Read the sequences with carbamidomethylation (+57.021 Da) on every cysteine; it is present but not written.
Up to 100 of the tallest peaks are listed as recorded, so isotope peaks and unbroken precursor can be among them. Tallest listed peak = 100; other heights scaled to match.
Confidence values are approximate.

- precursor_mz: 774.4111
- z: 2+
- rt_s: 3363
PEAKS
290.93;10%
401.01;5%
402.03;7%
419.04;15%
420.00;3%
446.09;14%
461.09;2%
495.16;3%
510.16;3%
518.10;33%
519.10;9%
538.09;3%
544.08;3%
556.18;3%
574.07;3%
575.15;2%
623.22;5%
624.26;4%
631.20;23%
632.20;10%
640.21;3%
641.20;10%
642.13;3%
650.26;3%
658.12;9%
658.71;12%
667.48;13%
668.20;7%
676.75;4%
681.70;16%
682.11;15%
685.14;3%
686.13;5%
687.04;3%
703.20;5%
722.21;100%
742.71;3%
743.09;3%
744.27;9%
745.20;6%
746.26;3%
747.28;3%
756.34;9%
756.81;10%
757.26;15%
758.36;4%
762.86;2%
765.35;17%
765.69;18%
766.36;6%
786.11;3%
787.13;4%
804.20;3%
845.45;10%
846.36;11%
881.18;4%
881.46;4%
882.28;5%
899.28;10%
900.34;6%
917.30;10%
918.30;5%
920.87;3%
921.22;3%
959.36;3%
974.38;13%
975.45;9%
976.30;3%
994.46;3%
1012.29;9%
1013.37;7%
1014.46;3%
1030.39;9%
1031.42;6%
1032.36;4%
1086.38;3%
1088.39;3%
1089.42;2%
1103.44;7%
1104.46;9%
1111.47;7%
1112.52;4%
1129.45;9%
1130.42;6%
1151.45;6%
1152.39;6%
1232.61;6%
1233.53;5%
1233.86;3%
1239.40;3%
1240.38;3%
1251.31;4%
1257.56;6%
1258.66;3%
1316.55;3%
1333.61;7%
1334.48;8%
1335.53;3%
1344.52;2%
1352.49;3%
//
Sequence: TLTEEETLIVQSGK - 65% or TLTEEETLLVQSGK - 30%
Measured neutral mass: 1546.808 Da
Ion assignments (first sequence): 518.10 is y5, 631.20 is y6, 765.35 is precursor-H2O++, 419.04 is y4, 974.38 is y9, 667.48 is y12++, 845.45 is y8, 899.28 is b8-H2O, 632.20 is y6 isotope, 917.30 is b8, 290.93 is y3, 744.27 is y7, 1030.39 is b9, 519.10 is y5 isotope, 1129.45 is b10, 1012.29 is b9-H2O, 975.45 is y9 isotope, 1333.61 is y12, 1111.47 is b10-H2O, 1013.37 is b9-H2O isotope, 1103.44 is y10, 402.03 is y4-NH3, 900.34 is b8-H2O isotope, 1031.42 is b9 isotope, 1130.42 is b10 isotope, 745.20 is y7 isotope, 1257.56 is b11, 703.20 is b6, 401.01 is y4-H2O, 918.30 is b8 isotope, 1112.52 is b10-H2O isotope, 1240.38 is b11-NH3, 804.20 is b7, 786.11 is b7-H2O, 685.14 is b6-H2O, 574.07 is b5, 1086.38 is y10-NH3, 1258.66 is b11 isotope, 1239.40 is b11-H2O, 556.18 is b5-H2O, 420.00 is y4 isotope, 1344.52 is b12

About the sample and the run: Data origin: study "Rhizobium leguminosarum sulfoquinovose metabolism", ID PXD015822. Organism: Rhizobium cf. leguminosarum. Experimental condition: material: whole cell lysate; treatment: sulfoquinovose. Digestion: trypsin. Which instrument and fragmentation? LTQ Orbitrap Elite and CID. MS2 resolution: low (0.5 m/z tolerance).